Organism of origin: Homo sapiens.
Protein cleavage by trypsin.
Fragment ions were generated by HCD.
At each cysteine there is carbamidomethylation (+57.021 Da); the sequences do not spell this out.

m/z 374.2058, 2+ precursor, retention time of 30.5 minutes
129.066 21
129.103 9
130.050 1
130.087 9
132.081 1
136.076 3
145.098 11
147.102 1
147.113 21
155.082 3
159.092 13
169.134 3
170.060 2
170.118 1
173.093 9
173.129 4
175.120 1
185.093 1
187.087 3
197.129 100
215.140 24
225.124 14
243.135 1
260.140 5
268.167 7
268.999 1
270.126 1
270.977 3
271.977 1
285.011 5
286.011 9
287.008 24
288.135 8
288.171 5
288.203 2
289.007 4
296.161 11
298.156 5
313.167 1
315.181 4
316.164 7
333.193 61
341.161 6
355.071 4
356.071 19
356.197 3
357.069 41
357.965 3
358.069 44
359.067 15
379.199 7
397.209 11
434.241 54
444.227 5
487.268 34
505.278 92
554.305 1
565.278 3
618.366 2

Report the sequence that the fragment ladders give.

Precursor m/z 374.2058 at 2+ works out to 746.397 Da neutral mass.

y series read C-terminus first; origin at water plus a proton (19.018):
y1 147.113: +128.095 = K
y2 333.193: +186.080 = W
y3 434.241: +101.048 = T
y4 505.278: +71.037 = A
y5 618.366: +113.088 = L/I
What remains between the final y ion and the whole peptide (MH+)? 129.04 = E

The peptide that matches is EIATWK, with a calculated mass of 746.396 Da. The mass differences alone cannot distinguish L from I.

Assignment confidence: confident
Matched peaks: 129.103 y1-H2O+, 130.087 y1-NH3+, 145.098 AT-CO internal, 147.113 y1+, 155.082 AT-H2O internal, 159.092 immonium W, 173.093 AT internal, 215.140 a2+, 225.124 b2-H2O+, 243.135 b2+, 260.140 TW-CO internal, 270.126 TW-H2O internal, 288.135 TW internal, 296.161 b3-H2O+, 315.181 y2-H2O+, 316.164 y2-NH3+, 333.193 y2+, 397.209 b4-H2O+, 434.241 y3+, 487.268 y4-H2O+, 505.278 y4+, 618.366 y5+